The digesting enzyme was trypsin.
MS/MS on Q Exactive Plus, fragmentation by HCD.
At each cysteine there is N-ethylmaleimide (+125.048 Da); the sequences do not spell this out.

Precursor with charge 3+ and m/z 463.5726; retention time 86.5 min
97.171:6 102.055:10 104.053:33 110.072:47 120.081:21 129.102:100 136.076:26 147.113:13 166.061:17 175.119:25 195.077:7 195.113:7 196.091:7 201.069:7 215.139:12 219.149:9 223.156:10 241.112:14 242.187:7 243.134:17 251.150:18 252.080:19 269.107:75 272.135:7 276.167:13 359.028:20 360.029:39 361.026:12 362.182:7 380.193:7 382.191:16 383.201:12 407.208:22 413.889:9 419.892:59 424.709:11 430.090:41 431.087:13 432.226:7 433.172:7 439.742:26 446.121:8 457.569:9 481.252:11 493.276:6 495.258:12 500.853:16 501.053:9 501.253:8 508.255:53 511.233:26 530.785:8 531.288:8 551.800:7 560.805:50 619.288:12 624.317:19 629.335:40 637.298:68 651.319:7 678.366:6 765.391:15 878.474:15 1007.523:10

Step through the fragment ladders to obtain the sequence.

Since the precursor at m/z 463.5726 has charge 3+, its neutral mass is 1387.696 Da.

y ions, from the C-terminus, starting at water plus a proton (19.018):
y1 175.119: +156.101 = R
y2 276.167: +101.048 = T
y3 407.208: +131.041 = M
y4 508.255: +101.047 = T
y5 637.298: +129.043 = E
y6 765.391: +128.093 = K
y7 878.474: +113.083 = L/I
y8 1007.523: +129.049 = E
Gap between the last y ion and the whole peptide (MH+): 381.18 = a gap, not read here

We read the b series from the N-terminus, starting from a proton (1.007):
b2 269.107: +268.100 = possibly H + M (order not shown)
b3 382.191: +113.084 = L/I
b4 511.233: +129.042 = E
b5 624.317: +113.084 = L/I

Partial sequence: (268.100 Da)LELKETMTR. L = Leu or Ile.

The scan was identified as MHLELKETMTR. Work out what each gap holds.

268.100 Da is MH, whose residues add up to 268.099.
Whole peptide: calculated 1387.695 Da, measured 1387.696.

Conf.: high, 99%
Interpreted peaks: Imm-E = 102.055, Imm-M = 104.053, Imm-H = 110.072, y_1 = 175.119, int(LE-CO) = 215.139, int(HL-CO) = 223.156, a_2 = 241.112, int(LK) = 242.187, int(LE) = 243.134, int(HL) = 251.150, b_2 = 269.107, y_2 = 276.167, int(HLE-H2O) = 362.182, int(HLE) = 380.193, b_3 = 382.191, y_6++ = 383.201, y_3 = 407.208, y_10+++ = 419.892, b_7-H2O++ = 432.226, y_7++ = 439.742, prec-H2O+++ = 457.569, int(HLEL) = 493.276, y_8-H2O++ = 495.258, y_4 = 508.255, b_4 = 511.233, y_9-H2O++ = 551.800, y_9++ = 560.805, y_5-H2O = 619.288, b_5 = 624.317, y_10++ = 629.335, y_5 = 637.298, y_6 = 765.391, y_7 = 878.474, y_8 = 1007.523